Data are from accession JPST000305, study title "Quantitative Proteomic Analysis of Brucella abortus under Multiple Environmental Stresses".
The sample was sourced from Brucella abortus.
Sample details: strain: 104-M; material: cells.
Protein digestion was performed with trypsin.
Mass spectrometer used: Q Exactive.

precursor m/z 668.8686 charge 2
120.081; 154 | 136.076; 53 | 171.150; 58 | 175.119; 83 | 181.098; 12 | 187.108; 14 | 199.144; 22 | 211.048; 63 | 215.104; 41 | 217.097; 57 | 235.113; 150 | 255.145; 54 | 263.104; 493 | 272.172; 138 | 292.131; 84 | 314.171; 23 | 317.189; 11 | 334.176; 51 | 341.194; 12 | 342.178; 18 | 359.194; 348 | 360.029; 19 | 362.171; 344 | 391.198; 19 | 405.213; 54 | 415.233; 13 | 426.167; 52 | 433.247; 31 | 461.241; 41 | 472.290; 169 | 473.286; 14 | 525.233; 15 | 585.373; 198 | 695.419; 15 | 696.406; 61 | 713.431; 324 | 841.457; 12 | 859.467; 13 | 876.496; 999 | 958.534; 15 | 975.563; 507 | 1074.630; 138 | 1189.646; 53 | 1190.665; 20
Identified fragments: 120.081 -> imm F; 136.076 -> imm Y; 171.150 -> int. VV-CO; 175.119 -> y1; 187.108 -> int. DV-CO; 199.144 -> int. VV; 215.104 -> int. DV; 255.145 -> y2-NH3; 263.104 -> b2; 272.172 -> y2; 292.131 -> int. YQ; 314.171 -> int. DVV; 334.176 -> a3; 341.194 -> y3-H2O; 342.178 -> y3-NH3; 362.171 -> b3; 391.198 -> int. VYQ; 405.213 -> int. YQL; 433.247 -> a4; 461.241 -> b4; 472.290 -> y4; 585.373 -> y5; 695.419 -> y6-H2O; 696.406 -> y6-NH3; 713.431 -> y6; 859.467 -> y7-NH3; 876.496 -> y7; 958.534 -> y8-NH3; 975.563 -> y8; 1074.630 -> y9
Rank 1: FDVVYQLLSPR - 99%
Calculated monoisotopic mass: 1335.7187 Da
Backbone bonds with an ion: 8 of 10
Taxon: Brucella abortus
Precursor neutral mass: 1335.723 Da
Stretches of unproven order: F1-D2, L8-S9